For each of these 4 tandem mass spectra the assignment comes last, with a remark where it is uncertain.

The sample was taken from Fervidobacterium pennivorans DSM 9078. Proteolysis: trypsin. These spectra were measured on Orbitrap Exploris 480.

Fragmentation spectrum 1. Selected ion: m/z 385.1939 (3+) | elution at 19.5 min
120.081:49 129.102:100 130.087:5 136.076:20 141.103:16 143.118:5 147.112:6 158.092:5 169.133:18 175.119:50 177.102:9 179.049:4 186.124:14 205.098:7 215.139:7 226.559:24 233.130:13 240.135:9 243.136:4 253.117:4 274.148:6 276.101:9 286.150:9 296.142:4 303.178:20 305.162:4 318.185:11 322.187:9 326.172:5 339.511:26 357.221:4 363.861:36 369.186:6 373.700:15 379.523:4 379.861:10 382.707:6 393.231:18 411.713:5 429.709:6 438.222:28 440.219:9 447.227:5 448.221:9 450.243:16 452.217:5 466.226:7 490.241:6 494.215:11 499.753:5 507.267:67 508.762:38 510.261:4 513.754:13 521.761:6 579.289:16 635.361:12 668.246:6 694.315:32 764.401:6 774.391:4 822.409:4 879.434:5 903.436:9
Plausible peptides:
1. M[Oxidation]LEEKGFQR | near certain, 99%
Molecular formula: C49H80N14O16S
Precursor error: +0.1 ppm
Fragment ions:
120.081  imm. F
158.092  y1-NH3
175.119  y1
233.130  a2
286.150  y2-NH3
303.178  y2
318.185  y5 2+
326.172  b3-CH4SO
363.861  p-CH4SO 3+
373.700  y6-H2O 2+
379.523  p-NH3 3+
382.707  y6 2+
438.222  y7-H2O 2+
447.227  y7 2+
450.243  y3
507.267  y4
635.361  y5
764.401  y6
Likely interfering peptide: KFGKDADAFR, charge 3, m/z 385.54; its peaks: y2 322.187, y5 579.289, y6 694.315, y7 822.409, y8 879.434

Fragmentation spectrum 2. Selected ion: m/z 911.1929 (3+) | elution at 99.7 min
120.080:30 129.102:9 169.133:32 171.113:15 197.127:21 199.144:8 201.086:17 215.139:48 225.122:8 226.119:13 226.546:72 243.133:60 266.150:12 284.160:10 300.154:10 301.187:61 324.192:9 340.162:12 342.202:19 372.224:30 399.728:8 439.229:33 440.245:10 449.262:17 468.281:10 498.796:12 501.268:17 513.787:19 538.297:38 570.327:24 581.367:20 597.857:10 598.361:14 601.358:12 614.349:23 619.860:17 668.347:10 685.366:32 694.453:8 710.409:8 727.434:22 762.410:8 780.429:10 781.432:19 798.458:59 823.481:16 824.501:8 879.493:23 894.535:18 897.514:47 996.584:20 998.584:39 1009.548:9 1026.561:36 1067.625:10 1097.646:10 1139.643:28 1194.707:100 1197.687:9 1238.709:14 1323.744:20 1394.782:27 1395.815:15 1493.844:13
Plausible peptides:
1. EIVPQNVVFIVVAEPVSLALLEAPGK | toss-up, 50%
2. ELVPQNVVFIVVAEPVSLALLEAPGK | toss-up, 50%
Leucine and isoleucine cannot be told apart here.
Fragment ions for the leading candidate:
120.080  imm. F
129.102  y1-H2O
169.133  internal-VP-CO
171.113  internal-VA
197.127  internal-VP
199.144  internal-VV
201.086  internal-AE
215.139  a2
225.122  b2-H2O
226.119  internal-PQ
243.133  b2
284.160  y3-NH3
300.154  internal-VAE
301.187  y3
324.192  b3-H2O
340.162  internal-PQN
342.202  b3
372.224  y4
439.229  internal-VPQN
468.281  internal-PVSLA
501.268  y5
538.297  internal-PQNVV
581.367  internal-PVSLAL
597.857  y12 2+
598.361  y12 2+ isotope
614.349  y6
685.366  internal-PQNVVF
710.409  y7-NH3
727.434  y7
762.410  b7-H2O
780.429  b7
879.493  b8
894.535  y9-NH3
998.584  y10
1026.561  b9
1097.646  y11
1139.643  b10
1194.707  y12
1238.709  b11
1323.744  y13
1394.782  y14
1493.844  y15

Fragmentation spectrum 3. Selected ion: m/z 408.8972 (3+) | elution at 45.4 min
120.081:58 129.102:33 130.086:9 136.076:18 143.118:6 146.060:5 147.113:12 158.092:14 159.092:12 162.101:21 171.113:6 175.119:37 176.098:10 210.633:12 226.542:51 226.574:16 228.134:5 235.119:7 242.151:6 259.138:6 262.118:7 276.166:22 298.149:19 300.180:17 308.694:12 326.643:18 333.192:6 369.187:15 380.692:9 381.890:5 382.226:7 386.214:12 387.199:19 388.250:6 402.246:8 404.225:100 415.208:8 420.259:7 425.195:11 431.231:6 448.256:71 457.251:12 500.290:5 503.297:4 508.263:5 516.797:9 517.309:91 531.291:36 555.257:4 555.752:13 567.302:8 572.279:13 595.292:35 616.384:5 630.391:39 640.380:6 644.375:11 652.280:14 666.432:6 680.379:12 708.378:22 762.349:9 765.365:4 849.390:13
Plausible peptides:
1. KGYVM[Oxidation]ILQTR | near certain, 99%
Molecular formula: C54H93N15O15S
Precursor error: +0.1 ppm
Fragment ions:
136.076  imm. Y
158.092  y1-NH3
175.119  y1
242.151  internal-LQ
259.138  y2-NH3
276.166  y2
298.149  b5 2+
386.214  y3-H2O
387.199  y3-NH3
404.225  y3
420.259  a4
431.231  b4-NH3
448.256  b4
517.309  y4
531.291  b5-CH4SO
595.292  b5
630.391  y5
644.375  b6-CH4SO
680.379  a6
708.378  b6

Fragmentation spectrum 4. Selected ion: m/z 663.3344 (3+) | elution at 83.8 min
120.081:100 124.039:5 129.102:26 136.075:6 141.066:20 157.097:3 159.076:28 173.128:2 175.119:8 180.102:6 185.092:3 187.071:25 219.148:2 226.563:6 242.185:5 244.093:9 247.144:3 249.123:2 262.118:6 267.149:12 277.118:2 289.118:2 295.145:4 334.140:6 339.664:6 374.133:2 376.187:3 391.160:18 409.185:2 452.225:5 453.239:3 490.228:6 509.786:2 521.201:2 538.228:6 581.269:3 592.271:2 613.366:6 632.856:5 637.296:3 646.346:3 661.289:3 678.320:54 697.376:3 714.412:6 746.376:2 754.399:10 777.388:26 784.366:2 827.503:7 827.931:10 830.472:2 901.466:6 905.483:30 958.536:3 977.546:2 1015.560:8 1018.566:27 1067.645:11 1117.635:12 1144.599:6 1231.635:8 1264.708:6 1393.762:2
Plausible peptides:
1. GEFFNEFVIKVPENYR | near certain, 99%
Molecular formula: C94H134N22O26
Precursor error: -1.3 ppm
Fragment ions:
120.081  imm. F
136.075  imm. Y
159.076  a2
175.119  y1
187.071  b2
219.148  internal-FV-CO
242.185  internal-IK
244.093  internal-NE
247.144  internal-FV
249.123  internal-EF-CO
262.118  internal-FN
267.149  internal-FF-CO
277.118  internal-EF
295.145  internal-FF
334.140  b3
339.664  y5 2+
376.187  internal-EFV
391.160  internal-FNE
409.185  internal-FFN
452.225  y3
490.228  internal-NEFV
509.786  y8 2+
538.228  internal-EFFN
581.269  y4
632.856  y10 2+
661.289  y5-NH3
678.320  y5
697.376  y11 2+
754.399  y12 2+
777.388  y6
827.931  y13 2+
901.466  y14 2+
905.483  y7
1018.566  y8
1117.635  y9
1264.708  y10